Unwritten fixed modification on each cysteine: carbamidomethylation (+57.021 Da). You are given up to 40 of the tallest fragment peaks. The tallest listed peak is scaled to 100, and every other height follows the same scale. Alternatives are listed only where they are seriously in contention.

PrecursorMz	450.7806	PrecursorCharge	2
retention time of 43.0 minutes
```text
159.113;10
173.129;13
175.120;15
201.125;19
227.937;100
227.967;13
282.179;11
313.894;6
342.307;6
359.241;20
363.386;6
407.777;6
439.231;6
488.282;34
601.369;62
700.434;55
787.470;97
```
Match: ISVLEALR (prob. 0.99)
PTMs: none | Elemental formula: C40H73N11O12 | Theoretical neutral mass: 899.5440 Da | Cleavages seen: 6 of 7 | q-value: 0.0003 | Precursor neutral mass: 899.547 Da | Order not shown by the fragments: A6-L7
Labelled peaks:
  173.13 a(2)
  175.12 y(1)
  201.13 b(2)
  282.18 b(3)-18
  359.24 y(3)
  488.28 y(4)
  601.37 y(5)
  700.43 y(6)
  787.47 y(7)

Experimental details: Species listed for the study: Mus musculus and Heterocephalus glaber. Sample details: extract: in-gel tryptic digest. Proteins were cut into peptides with trypsin. Instrument: Orbitrap Exploris 480; fragmentation: HCD.